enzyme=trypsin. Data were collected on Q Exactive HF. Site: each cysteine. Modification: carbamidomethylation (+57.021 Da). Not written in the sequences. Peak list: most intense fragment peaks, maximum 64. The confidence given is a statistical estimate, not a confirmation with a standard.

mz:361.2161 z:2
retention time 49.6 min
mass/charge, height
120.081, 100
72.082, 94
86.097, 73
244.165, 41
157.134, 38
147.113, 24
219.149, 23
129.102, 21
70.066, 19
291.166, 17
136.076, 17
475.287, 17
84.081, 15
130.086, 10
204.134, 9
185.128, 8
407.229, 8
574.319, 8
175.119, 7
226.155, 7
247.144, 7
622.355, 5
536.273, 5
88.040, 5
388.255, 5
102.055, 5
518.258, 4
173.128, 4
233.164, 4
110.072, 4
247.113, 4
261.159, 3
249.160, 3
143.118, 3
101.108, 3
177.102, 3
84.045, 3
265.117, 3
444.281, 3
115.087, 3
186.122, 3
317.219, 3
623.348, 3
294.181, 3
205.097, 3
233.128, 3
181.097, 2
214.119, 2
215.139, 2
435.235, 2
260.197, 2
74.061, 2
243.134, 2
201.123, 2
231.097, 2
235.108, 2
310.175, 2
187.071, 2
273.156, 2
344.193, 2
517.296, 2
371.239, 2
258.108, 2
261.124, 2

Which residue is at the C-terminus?
Lysine, K.

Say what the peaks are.
imm(V)	72.08
imm(K-NH3)	84.08
imm(L/I)	86.10
imm(K)	101.11
imm(F)	120.08
y1-H2O	129.10
y1-NH3	130.09
y1	147.11
internal LA-CO	157.13
internal LA	185.13
y2-H2O	186.12
y2	204.13
a2	219.15
internal FL-CO	233.16
b2	247.14
internal FL	261.16
y3-H2O	273.16
y3	291.17
y4-H2O	344.19
y5	475.29
y6	622.36

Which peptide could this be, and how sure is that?
VFLASGK - probable

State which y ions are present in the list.
y1, y2, y3, y5 and y6.

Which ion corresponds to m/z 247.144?
The identity of the m/z 247.144 peak is b2: the first 2 residues (VF), charge 1+.

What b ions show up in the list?
b2.

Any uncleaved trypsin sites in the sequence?
It has none.